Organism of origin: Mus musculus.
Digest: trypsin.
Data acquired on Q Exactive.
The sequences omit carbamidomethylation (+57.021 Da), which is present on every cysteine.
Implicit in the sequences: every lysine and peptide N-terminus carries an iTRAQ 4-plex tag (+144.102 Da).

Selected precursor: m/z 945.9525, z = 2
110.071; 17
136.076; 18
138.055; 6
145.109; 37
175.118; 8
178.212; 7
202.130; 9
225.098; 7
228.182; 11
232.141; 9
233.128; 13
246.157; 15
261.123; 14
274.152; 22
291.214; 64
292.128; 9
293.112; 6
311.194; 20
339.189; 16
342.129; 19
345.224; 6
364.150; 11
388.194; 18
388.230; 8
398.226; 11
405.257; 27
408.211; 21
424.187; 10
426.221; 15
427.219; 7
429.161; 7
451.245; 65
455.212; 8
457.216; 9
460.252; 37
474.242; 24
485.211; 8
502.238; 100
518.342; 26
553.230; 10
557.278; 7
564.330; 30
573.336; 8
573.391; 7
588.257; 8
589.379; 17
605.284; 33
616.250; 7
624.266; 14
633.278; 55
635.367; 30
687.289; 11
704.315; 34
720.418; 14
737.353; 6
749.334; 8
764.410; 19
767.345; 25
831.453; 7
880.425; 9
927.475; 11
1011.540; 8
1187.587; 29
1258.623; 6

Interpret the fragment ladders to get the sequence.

At charge 2+, a precursor m/z of 945.9525 gives a neutral mass of 1889.890 Da.

y series, read from the C-terminus, starting from water plus a proton (19.018):
y1 291.214: +272.196 = K(+144.10)
y2 451.245: +160.031 = C(+57.02)
y3 564.330: +113.085 = L/I
y4 635.367: +71.037 = A
y5 764.410: +129.043 = E
y6 927.475: +163.065 = Y
y8 1187.587: +260.112 = possibly L/I + M(+15.99), or P + Y
y9 1258.623: +71.036 = A
From the last y ion up to MH+: 632.27 = a stretch of undetermined residues

b-ion ladder, read starting at the N-terminus, from a single proton (1.007):
b1 274.152: +273.145 = E with the terminal +144.10
b2 388.194: +114.042 = N
b3 502.238: +114.044 = N
b4 633.278: +131.040 = M
b5 704.315: +71.037 = A

That gives ENNMA<260.112>YEALCK; these steps do not settle the rest. Mass does not tell L from I, so L stands for either.

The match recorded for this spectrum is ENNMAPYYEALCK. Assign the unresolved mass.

Gap 260.112 -> PY (260.116)
Its calculated mass is 1889.890 Da, and the precursor gives 1889.890.

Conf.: high, 99%
Peak assignments: 502.238 -> b3, 451.245 -> y2, 291.214 -> y1, 633.278 -> b4, 145.109 -> whole tag, 704.315 -> b5, 605.284 -> a4, 564.330 -> y3, 635.367 -> y4, 1187.587 -> y8, 474.242 -> a3, 274.152 -> b1, 764.410 -> y5, 388.194 -> b2, 136.076 -> imm Y, 246.157 -> a1, 261.123 -> int PY, 624.266 -> int PYYEA, 233.128 -> int PY-CO, 927.475 -> y6, 687.289 -> b5-NH3, 364.150 -> int YEA, 553.230 -> int PYYE, 424.187 -> int PYY, 485.211 -> b3-NH3, 616.250 -> b4-NH3, 293.112 -> int YE, 1258.623 -> y9, 737.353 -> int PYYEAL